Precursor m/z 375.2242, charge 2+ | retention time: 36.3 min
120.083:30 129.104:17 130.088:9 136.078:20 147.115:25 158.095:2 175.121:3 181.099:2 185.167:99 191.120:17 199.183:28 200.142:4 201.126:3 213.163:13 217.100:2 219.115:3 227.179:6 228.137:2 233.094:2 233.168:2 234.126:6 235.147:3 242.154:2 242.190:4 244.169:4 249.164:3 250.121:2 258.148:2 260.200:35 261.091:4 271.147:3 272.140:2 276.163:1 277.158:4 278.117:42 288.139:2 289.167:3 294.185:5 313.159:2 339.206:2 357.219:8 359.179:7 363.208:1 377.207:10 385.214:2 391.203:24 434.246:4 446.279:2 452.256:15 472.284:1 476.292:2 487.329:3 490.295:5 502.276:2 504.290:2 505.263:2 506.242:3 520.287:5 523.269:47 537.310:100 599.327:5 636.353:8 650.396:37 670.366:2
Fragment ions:
  175.121 y1 +R
  289.167 y3 +GG
  523.269 y5 +FS
  636.353 y6 +I
  227.179 b2 +II
  158.095 y1-NH3
  272.140 y3-NH3
  505.263 y5-H2O
  506.242 y5-NH3
  199.183 a2
  120.083 imm. F
Assignment: IIFSGGR - 60%

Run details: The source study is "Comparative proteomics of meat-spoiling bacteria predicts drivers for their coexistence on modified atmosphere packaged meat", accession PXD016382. Recorded for this sample: material: bacterial cells; medium: meat simulation medium; time: exponential growth phase. Proteolytic enzyme: trypsin. Which instrument and fragmentation? Q Exactive HF-X and HCD.